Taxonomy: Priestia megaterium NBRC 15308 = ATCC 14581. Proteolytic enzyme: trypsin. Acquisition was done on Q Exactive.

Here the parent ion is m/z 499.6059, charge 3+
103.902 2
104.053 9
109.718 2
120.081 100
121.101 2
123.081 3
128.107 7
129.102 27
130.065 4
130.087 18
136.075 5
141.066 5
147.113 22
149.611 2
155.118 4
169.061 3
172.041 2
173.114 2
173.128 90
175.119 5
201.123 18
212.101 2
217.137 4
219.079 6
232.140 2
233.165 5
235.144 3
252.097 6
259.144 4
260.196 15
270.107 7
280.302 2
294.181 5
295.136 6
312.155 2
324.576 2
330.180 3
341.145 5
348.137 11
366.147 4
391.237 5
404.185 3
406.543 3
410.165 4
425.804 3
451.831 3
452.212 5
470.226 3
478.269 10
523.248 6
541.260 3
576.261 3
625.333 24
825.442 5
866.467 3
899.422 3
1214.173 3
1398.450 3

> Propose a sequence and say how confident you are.
#1 SIEGTALSLFSMIK | near certain, 99%

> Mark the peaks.
104.053 imm M, 120.081 imm F, 129.102 y1-H2O, 130.087 y1-NH3, 147.113 y1, 173.128 a2, 201.123 b2, 219.079 int SM, 260.196 y2, 312.155 b3-H2O, 348.137 int FSM-H2O, 366.147 int FSM, 391.237 y3, 470.226 b5-H2O, 478.269 y4, 541.260 b6-H2O, 625.333 y5, 825.442 y7

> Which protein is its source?
Phosphate acyltransferase (plsX, A0A0B6AN80), residues 232 to 245.

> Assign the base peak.
The ion imm F gives the peak at m/z 120.081; it corresponds to the immonium ion of phenylalanine.

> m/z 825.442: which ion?
m/z 825.442 = y7; the last 7 residues (SLFSMIK), charge 1+.

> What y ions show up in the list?
y1, y2, y3, y4, y5 and y7.